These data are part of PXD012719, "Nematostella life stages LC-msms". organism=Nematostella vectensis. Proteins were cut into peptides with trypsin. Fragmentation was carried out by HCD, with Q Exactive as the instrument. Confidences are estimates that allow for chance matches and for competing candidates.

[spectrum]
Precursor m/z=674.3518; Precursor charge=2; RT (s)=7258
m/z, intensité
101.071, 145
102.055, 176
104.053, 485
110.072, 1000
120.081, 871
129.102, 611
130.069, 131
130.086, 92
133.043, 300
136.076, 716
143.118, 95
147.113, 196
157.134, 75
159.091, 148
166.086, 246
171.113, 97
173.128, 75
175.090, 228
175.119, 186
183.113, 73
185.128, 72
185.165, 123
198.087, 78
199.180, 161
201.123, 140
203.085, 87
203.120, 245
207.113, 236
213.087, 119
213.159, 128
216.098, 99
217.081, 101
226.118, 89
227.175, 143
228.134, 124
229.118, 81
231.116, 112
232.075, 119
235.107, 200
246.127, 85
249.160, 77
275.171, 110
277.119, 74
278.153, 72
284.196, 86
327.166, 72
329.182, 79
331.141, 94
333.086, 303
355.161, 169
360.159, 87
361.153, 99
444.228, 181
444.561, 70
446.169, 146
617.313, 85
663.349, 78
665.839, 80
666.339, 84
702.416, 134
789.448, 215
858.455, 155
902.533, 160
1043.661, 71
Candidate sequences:
  (+43.01)-EC(+57.02)ILSGALSVAGK - uncertain
Precursor neutral mass: 1346.689 Da
Fragment assignments: y1 = 147.113, y3 = 275.171, y8 = 702.416, y9 = 789.448, y10 = 902.533, b2 = 333.086, b3 = 446.169, y1-H2O = 129.102, y1-NH3 = 130.086, parent-NH3++ = 665.839, imm(E) = 102.055, imm(C(cam)) = 133.043, parent-NH3++ 13C = 666.339